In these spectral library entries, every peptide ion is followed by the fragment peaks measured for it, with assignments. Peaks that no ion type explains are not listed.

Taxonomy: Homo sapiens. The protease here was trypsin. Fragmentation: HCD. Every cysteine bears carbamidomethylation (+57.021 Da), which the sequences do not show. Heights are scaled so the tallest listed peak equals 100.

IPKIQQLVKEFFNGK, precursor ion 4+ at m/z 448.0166
> 120.082, 5.7 = F immonium
> 129.103, 61.1 = y1-H2O
> 147.113, 5.0 = y1
> 204.135, 6.9 = y2
> 301.148, 3.6 = y3-NH3
> 318.180, 11.4 = y3
> 354.724, 3.0 = b6++
> 370.208, 4.5 = internal IQQ
> 435.230, 4.1 = y7++
> 465.245, 4.8 = y4
> 526.974, 6.6 = y13+++
> 559.324, 100.0 = y14+++
> 595.361, 4.4 = internal PKIQQ
> 612.313, 13.0 = y5
> 660.854, 14.0 = y11-NH3++
> 669.359, 4.8 = y11++
> 708.441, 4.0 = b6
> 717.401, 3.6 = y12-NH3++
> 725.909, 39.8 = y12++
> 741.360, 19.4 = y6
> 789.952, 17.2 = y13++
> 790.450, 20.8 = y13++ isotope
> 869.454, 18.5 = y7
> 968.522, 9.9 = y8
Chance of being right: 99%

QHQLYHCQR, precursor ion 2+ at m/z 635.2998
> 110.072, 55.3 = H immonium
> 175.119, 27.9 = y1
> 248.114, 59.7 = b2-H2O
> 249.098, 85.9 = b2-NH3
> 266.125, 16.9 = b2
> 377.157, 60.9 = b3-NH3
> 463.207, 14.0 = y3
> 490.237, 20.4 = b4-NH3
> 600.266, 81.7 = y4
> 626.293, 89.6 = prec-H2O++
> 626.789, 100.0 = prec-NH3++
> 763.331, 87.1 = y5
> 876.410, 69.0 = y6
> 1004.459, 71.9 = y7
Chance of being right: 99%